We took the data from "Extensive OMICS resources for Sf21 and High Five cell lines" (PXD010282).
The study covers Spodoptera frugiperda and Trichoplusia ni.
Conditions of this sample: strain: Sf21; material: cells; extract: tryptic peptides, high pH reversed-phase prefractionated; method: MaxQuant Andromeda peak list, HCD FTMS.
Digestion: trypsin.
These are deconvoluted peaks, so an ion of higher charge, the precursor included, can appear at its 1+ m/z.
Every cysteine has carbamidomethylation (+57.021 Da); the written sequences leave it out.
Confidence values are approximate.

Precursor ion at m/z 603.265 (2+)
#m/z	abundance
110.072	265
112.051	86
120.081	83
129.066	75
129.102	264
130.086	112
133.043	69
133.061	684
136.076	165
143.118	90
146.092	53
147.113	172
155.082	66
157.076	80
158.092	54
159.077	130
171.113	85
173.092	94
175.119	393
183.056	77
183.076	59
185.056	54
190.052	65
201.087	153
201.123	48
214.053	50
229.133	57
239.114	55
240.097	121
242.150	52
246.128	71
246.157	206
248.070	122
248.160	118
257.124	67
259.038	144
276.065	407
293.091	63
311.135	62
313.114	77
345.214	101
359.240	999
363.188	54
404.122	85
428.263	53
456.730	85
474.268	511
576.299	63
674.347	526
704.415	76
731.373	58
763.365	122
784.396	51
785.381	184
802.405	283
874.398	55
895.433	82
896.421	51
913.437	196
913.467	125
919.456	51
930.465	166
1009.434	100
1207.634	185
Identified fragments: 133.04 [imm. C(cam)], 158.09 [y1-NH3+], 173.09 [internal AE-CO], 175.12 [y1+], 183.08 [internal AE-H2O], 201.09 [internal AE], 246.16 [y2+], 248.07 [a2+], 257.12 [internal QQ], 276.07 [b2+], 359.24 [y3+], 404.12 [b3+], 456.73 [y8-H2O++], 474.27 [y4+], 674.35 [y6+], 784.40 [y7-H2O+], 785.38 [y7-NH3+], 802.41 [y7+], 913.44 [y8-NH3+], 930.47 [y8+]
Possible identities:
#1 DCQQAEN(deam)LAR, 99%
Theoretical neutral mass: 1204.5143 Da
Intensity explained: 50%
Backbone bonds with an ion: 7 of 9